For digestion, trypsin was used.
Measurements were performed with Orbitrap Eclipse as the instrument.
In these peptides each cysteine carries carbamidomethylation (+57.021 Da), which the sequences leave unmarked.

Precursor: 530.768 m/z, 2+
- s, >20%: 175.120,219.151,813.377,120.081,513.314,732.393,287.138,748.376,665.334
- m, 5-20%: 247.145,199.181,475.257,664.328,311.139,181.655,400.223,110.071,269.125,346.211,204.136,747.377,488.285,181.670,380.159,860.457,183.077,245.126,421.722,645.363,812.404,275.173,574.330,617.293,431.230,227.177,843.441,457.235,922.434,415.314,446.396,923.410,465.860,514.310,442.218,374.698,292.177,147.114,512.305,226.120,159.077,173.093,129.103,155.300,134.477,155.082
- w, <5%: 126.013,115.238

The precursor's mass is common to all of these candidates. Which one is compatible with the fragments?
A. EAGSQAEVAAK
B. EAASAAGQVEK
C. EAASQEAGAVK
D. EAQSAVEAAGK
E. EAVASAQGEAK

Answer: D

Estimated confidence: 99%
Peaks accounted for: y1 147.114; y2 204.136; y3 275.173; y4 346.211; y5 475.257; y6 574.330; y7 645.363; y8 732.393; y9 860.457; y1-H2O 129.103; y9-H2O++ 421.722; b2-H2O 183.077; b3-H2O 311.139; a2 173.093